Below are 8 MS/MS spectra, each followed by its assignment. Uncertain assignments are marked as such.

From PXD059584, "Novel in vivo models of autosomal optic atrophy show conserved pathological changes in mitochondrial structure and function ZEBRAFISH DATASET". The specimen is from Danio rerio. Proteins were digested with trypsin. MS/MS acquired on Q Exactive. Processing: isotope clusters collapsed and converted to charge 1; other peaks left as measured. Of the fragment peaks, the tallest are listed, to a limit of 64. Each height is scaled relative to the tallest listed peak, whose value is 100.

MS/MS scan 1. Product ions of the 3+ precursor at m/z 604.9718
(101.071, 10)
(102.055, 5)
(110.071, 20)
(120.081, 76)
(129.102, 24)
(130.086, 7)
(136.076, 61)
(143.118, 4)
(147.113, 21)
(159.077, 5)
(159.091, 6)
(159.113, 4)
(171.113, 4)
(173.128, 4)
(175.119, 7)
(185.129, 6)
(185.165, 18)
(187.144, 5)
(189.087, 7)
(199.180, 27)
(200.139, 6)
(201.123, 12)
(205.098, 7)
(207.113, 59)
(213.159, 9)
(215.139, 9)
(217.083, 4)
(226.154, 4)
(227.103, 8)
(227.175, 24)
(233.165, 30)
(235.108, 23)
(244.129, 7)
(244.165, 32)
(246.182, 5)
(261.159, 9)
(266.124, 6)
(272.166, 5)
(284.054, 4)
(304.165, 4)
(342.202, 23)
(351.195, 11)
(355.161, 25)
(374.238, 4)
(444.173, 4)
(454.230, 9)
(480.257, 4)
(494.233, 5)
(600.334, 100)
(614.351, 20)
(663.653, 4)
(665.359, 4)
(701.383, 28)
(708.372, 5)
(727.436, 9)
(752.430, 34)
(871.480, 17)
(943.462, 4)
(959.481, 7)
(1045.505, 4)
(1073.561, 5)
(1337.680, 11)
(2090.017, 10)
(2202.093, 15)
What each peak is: 147.113 (y1 +K), 246.182 (y2 +V), 374.238 (y3 +Q), 600.334 (y5 +PE), 701.383 (y6 +T), 351.195 (y6++), 871.480 (y8 +GL), 235.108 (b2 +AY), 129.102 (y1-H2O), 130.086 (y1-NH3), 207.113 (a2), 143.118 (internal GL-CO), 159.077 (internal TG), 171.113 (internal GL), 187.144 (internal LT-CO), 189.087 (internal ST), 205.098 (internal FG), 215.139 (internal LT), 217.083 (internal SE), 227.103 (internal PE), 244.129 (internal GVS), 304.165 (internal FGV), 355.161 (internal PEQ), 454.230 (internal PEQV), 101.071 (imm(Q)), 102.055 (imm(E)), 120.081 (imm(F)), 136.076 (imm(Y))
Candidate sequences:
- AYFGVSESTGLTPEQVK (0.90)

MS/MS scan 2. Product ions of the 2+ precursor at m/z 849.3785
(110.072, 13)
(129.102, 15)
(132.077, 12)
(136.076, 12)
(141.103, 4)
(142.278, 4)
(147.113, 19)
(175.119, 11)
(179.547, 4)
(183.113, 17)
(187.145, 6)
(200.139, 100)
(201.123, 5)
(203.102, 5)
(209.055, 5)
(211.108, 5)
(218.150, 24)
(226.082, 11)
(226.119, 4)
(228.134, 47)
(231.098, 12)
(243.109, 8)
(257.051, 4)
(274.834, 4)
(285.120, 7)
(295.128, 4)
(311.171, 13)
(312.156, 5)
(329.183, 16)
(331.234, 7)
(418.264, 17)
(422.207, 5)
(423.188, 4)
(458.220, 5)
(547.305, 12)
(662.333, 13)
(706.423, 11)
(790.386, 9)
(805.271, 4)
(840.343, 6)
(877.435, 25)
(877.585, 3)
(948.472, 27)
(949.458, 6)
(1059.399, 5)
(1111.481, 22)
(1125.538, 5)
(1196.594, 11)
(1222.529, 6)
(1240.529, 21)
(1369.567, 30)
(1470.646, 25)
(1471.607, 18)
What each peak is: 147.113 (y1 +K), 218.150 (y2 +A), 331.234 (y3 +I), 418.264 (y4 +S), 547.305 (y5 +E), 662.333 (y6 +D), 790.386 (y7 +Q), 877.435 (y8 +S), 948.472 (y9 +A), 1111.481 (y10 +M(diox)), 1240.529 (y11 +E), 1369.567 (y12 +E), 1470.646 (y13 +T), 228.134 (b2 +NL), 329.183 (b3 +T), 458.220 (b4 +E), 129.102 (y1-H2O), 201.123 (y2-NH3), 1222.529 (y11-H2O), 211.108 (b2-NH3), 311.171 (b3-H2O), 312.156 (b3-NH3), 200.139 (a2), 203.102 (internal TE-CO), 231.098 (internal TE)
Candidate sequences:
- NLTEEM(diox)ASQDESIAK (0.90)

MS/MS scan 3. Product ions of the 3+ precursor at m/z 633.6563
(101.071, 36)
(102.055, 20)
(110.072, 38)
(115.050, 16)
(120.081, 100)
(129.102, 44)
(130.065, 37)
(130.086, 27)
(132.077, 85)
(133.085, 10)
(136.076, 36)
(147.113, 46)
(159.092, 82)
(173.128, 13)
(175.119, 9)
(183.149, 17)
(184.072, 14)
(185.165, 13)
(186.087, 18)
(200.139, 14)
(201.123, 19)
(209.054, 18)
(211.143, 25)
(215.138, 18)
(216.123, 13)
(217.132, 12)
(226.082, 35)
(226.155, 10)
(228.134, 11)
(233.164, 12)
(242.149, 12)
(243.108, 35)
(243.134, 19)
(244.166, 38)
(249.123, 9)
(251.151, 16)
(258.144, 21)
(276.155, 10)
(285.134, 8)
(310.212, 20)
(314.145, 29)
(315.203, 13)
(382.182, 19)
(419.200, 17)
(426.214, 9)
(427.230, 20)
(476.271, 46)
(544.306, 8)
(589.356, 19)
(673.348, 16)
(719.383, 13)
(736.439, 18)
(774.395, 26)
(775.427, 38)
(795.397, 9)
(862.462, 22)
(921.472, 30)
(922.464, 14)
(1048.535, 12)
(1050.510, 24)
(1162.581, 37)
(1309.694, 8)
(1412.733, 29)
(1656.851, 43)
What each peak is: 147.113 (y1 +K), 276.155 (y2 +E), 476.271 (y4 +SL), 589.356 (y5 +I), 775.427 (y6 +W), 862.462 (y7 +S), 1048.535 (y8 +W), 1162.581 (y9 +N), 1412.733 (y11 +HL), 1656.851 (y13 +PF), 243.108 (b2 +NQ), 426.214 (b7++), 129.102 (y1-H2O), 130.086 (y1-NH3), 258.144 (y2-H2O), 226.082 (b2-NH3), 173.128 (internal IS-CO), 200.139 (internal LN-CO), 201.123 (internal IS), 215.138 (internal LE-CO), 228.134 (internal LN), 243.134 (internal LE), 251.151 (internal HL), 285.134 (internal FH), 795.397 (internal PFHLNW), 101.071 (imm(Q)), 102.055 (imm(E)), 110.072 (imm(H)), 120.081 (imm(F)), 159.092 (imm(W))
Candidate sequences:
- NQPFHLNWSWISLEK (0.99)

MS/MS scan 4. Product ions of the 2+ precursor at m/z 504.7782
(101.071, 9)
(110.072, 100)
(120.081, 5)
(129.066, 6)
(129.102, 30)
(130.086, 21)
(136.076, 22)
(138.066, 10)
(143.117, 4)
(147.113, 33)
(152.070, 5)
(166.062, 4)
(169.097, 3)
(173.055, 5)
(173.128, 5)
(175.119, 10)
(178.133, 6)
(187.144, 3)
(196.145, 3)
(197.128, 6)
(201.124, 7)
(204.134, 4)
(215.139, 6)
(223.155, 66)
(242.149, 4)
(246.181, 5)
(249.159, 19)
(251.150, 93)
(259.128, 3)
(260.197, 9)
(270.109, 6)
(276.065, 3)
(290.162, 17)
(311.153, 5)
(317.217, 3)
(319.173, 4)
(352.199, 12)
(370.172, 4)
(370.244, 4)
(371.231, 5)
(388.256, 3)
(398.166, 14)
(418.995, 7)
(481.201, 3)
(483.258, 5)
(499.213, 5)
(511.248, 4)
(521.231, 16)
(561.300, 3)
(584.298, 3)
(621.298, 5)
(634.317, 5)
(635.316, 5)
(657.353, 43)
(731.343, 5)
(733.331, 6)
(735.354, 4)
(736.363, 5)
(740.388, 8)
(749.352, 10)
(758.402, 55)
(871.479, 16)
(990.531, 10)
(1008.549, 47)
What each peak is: 147.113 (y1 +K), 260.197 (y2 +I), 388.256 (y3 +Q), 657.353 (y6 +PGD), 758.402 (y7 +T), 871.479 (y8 +L), 251.150 (b2 +HL), 352.199 (b3 +T), 621.298 (b6 +PGD), 311.153 (b6++), 749.352 (b7 +Q), 129.102 (y1-H2O), 130.086 (y1-NH3), 370.244 (y3-H2O), 371.231 (y3-NH3), 740.388 (y7-H2O), 731.343 (b7-H2O), 223.155 (a2), 1008.549 (precursor), 173.055 (internal GD), 187.144 (internal LT-CO), 197.128 (internal LT-H2O), 215.139 (internal LT), 242.149 (internal QI), 270.109 (internal PGD), 398.166 (internal PGDQ), 511.248 (internal PGDQI), 101.071 (imm(Q)), 110.072 (imm(H))
Candidate sequences:
- HLTPGDQIK (0.75)
- something unlisted (0.25)

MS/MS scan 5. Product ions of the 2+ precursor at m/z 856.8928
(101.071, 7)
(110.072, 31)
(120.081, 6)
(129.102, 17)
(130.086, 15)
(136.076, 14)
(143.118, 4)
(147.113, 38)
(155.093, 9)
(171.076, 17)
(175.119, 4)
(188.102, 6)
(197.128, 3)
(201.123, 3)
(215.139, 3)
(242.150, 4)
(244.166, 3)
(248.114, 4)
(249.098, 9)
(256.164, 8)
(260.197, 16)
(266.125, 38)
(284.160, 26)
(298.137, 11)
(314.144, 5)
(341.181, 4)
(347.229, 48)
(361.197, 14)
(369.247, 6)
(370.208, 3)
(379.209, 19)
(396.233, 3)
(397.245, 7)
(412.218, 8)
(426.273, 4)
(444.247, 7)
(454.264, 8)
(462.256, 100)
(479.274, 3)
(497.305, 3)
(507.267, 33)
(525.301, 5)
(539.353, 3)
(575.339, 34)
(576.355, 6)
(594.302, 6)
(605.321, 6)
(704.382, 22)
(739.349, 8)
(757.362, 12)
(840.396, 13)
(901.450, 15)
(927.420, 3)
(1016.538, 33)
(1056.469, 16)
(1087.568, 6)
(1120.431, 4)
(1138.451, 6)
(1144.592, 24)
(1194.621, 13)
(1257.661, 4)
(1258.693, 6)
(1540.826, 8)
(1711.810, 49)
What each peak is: 147.113 (y1 +K), 260.197 (y2 +L), 347.229 (y3 +S), 462.256 (y4 +D), 575.339 (y5 +I), 704.382 (y6 +E), 266.125 (b2 +HQ), 379.209 (b3 +L), 507.267 (b4 +Q), 594.302 (b5 +S), 757.362 (b6 +Y), 1138.451 (b9 +TC(triox)E), 129.102 (y1-H2O), 130.086 (y1-NH3), 444.247 (y4-H2O), 248.114 (b2-H2O), 249.098 (b2-NH3), 361.197 (b3-H2O), 739.349 (b6-H2O), 840.396 (b7-H2O), 1120.431 (b9-H2O), 479.274 (a4), 201.123 (internal SL), 242.150 (internal QL), 370.208 (internal QLQ), 101.071 (imm(Q)), 110.072 (imm(H)), 136.076 (imm(Y))
Candidate sequences:
- HQLQSYTC(triox)EIDSLK (0.85)
- something unlisted (0.15)

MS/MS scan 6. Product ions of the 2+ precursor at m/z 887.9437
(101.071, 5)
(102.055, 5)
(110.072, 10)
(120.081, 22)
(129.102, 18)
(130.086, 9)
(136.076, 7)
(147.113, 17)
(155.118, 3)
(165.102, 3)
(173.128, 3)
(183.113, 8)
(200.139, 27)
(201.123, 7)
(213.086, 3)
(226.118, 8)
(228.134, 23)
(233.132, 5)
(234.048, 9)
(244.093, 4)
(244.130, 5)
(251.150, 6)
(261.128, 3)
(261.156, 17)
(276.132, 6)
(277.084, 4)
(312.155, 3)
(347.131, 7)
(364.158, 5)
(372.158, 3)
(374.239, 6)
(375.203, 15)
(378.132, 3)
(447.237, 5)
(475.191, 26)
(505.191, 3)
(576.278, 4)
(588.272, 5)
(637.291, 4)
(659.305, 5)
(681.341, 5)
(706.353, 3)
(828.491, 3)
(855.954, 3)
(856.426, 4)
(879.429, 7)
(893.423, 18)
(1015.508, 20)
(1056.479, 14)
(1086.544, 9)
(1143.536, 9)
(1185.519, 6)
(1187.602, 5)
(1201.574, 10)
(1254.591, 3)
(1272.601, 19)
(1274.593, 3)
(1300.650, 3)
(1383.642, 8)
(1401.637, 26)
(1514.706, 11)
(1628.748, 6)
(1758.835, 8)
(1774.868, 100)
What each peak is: 147.113 (y1 +K), 447.237 (y3 +HY), 576.278 (y4 +E), 1015.508 (y8), 1086.544 (y9 +A), 1201.574 (y10 +D), 1272.601 (y11 +A), 228.134 (b2 +NL), 375.203 (b3 +F), 1628.748 (b14), 129.102 (y1-H2O), 130.086 (y1-NH3), 1254.591 (y11-H2O), 1383.642 (y12-NH3), 200.139 (a2), 879.429 (precursor-NH3++), 1774.868 (precursor), 706.353 (internal PTQLEH), 101.071 (imm(Q)), 102.055 (imm(E)), 110.072 (imm(H)), 120.081 (imm(F)), 136.076 (imm(Y))
Candidate sequences:
- NLFQADAPTQLEHYK (0.99)

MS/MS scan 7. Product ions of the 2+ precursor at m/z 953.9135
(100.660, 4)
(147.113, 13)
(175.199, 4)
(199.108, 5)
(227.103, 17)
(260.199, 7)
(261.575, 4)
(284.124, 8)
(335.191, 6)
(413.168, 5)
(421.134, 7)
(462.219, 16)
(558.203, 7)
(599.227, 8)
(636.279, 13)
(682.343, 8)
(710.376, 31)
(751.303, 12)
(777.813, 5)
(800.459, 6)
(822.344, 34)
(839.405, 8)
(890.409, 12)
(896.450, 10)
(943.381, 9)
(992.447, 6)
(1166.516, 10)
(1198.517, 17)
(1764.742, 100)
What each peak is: 147.113 (y1 +K), 335.191 (y3 +ST), 636.279 (y6 +GED), 751.303 (y7 +N(deam)), 822.344 (y8 +A), 992.447 (y10 +AV), 1166.516 (y12 +SS), 1764.742 (y18), 199.108 (internal PE-CO), 227.103 (internal PE), 284.124 (internal PEG), 413.168 (internal PEGE), 599.227 (internal PEGEGE)
Candidate sequences:
- AAPEGEGESSAVAN(deam)GEDSTK (0.90)

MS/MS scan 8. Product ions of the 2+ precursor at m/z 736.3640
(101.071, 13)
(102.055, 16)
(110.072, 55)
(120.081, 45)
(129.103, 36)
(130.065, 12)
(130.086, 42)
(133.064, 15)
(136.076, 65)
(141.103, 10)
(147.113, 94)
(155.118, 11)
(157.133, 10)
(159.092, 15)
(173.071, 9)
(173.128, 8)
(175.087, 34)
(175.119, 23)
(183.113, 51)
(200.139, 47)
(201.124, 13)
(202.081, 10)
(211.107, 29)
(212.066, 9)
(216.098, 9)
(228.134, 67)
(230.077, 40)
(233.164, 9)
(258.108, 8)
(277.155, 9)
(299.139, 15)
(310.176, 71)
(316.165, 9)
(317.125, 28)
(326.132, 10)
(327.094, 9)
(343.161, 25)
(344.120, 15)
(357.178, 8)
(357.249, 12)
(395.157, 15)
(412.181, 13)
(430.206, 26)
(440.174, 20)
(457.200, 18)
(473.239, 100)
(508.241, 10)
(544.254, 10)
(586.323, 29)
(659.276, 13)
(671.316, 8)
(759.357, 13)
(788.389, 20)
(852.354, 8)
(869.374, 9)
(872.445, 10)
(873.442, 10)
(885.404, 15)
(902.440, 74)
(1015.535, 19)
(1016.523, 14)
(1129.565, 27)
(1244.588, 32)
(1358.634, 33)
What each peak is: 147.113 (y1 +K), 310.176 (y2 +Y), 473.239 (y3 +Y), 586.323 (y4 +I), 788.389 (y5 +W(ox)), 902.440 (y6 +N), 1129.565 (y8 +NL), 1244.588 (y9 +D), 1358.634 (y10 +N), 228.134 (b2 +IN), 343.161 (b3 +D), 457.200 (b4 +N), 129.103 (y1-H2O), 130.086 (y1-NH3), 211.107 (b2-NH3), 326.132 (b3-NH3), 440.174 (b4-NH3), 869.374 (b7-NH3), 200.139 (a2), 202.081 (internal ND-CO), 230.077 (internal ND), 277.155 (internal IY), 316.165 (internal W(ox)I), 317.125 (internal NW(ox)), 344.120 (internal NDN), 430.206 (internal LNW(ox)), 544.254 (internal NLNW(ox)), 136.076 (imm(Y)), 159.092 (imm(W))
Candidate sequences:
- INDNLNW(ox)IYYK (0.90)